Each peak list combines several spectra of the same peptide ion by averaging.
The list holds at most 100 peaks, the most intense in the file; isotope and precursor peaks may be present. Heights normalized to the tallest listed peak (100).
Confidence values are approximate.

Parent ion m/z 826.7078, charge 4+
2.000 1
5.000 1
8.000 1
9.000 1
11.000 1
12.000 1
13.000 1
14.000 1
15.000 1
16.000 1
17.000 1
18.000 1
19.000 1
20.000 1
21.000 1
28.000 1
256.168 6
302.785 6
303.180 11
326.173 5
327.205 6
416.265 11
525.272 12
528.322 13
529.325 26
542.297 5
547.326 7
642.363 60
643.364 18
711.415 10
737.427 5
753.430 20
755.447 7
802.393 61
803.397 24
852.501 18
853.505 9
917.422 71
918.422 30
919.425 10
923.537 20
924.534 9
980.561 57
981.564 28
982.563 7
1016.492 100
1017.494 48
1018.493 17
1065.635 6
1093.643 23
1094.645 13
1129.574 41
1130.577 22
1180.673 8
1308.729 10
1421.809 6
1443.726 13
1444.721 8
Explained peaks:
- y2, 303.180
- y3, 416.265
- y5, 642.363
- y6, 802.393
- y7, 917.422
- y8, 1016.492
- y9, 1129.574
- y12, 1443.726
- b7, 753.430
- b8, 852.501
- b9, 923.537
- b10, 980.561
- b11, 1093.643
- b11++, 547.326
- b12, 1180.673
- b13, 1308.729
- b14, 1421.809
- b14++, 711.415
- a11, 1065.635
- internal-PLD, 326.173
- internal-VQV, 327.205
- y5 isotope, 643.364
- y6 isotope, 803.397
- b8 isotope, 853.505
- y7 isotope, 918.422
- y7 2nd isotope, 919.425
- b9 isotope, 924.534
- b10 isotope, 981.564
- b10 2nd isotope, 982.563
- y8 isotope, 1017.494
- y8 2nd isotope, 1018.493
- b11 isotope, 1094.645
- y9 isotope, 1130.577
- y12 isotope, 1444.721
Plausible peptides:
  SALRPLDVAGLSQLLVQVSNLIVDC[Carbamidomethyl]PEIQR | near certain
Modifications: carbamidomethylation on C25 | Formula: C144H247N41O45S | Theoretical neutral mass: 3302.8020 Da | Matched intensity: 90% | Cleavages seen: 16 of 29 | Source protein: Peptidyl-lysine N-acetyltransferase PatZ (patZ, P76594) | Residues the ladder does not order: S1-D7, L15-V18, S19-L21, P26-E27, Q29-R30

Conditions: The sample is from Escherichia coli. Ions fragmented via HCD.